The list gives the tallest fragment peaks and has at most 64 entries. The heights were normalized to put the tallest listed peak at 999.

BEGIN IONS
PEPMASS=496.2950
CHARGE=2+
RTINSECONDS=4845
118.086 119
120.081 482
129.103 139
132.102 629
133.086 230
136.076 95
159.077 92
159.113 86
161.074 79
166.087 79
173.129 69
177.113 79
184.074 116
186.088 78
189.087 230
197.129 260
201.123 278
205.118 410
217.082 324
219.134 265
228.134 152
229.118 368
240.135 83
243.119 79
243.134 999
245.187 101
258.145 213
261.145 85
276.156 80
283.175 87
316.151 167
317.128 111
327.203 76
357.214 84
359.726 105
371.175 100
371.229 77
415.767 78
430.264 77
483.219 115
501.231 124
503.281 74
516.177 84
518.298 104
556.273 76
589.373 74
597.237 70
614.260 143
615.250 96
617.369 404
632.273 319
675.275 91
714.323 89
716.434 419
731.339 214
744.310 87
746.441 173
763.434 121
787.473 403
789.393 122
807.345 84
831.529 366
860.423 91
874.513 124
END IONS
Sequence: KEFLVVASV
Probability: 99%
Mods: none; Molecular formula: C47H78N10O13; Monoisotopic mass: 990.5750 Da; Precursor mass error: +0.5 ppm; Taxon: Homo sapiens; Observed mass: 990.575 Da; Order taken from the database: K1-E2, F3-L4
Peaks accounted for: y1 at 118.086, y2 at 205.118, y3 at 276.156, b2 at 258.145, b4 at 518.298, b5 at 617.369, b6 at 716.434, b7 at 787.473, b8 at 874.513, y4-H2O at 357.214, b2-H2O at 240.135, a5 at 589.373, immonium F at 120.081
Probable co-eluting peptide: SEVQGMVEL (2+), giving y1 at 132.102, b2 at 217.082, y2 at 261.145, b3 at 316.151, b5 at 501.231, b6 at 632.273, b7 at 731.339

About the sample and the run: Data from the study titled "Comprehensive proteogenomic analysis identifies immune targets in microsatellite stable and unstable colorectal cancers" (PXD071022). Sample: Homo sapiens. Sample conditions: material: primary tumor tissue (large intestine); clinical group: colorectal adenocarcinoma; extract: HLA class I peptides (W6/32 immunoprecipitation). Sample preparation did not include digestion with a protease. The instrument used was Orbitrap Ascend.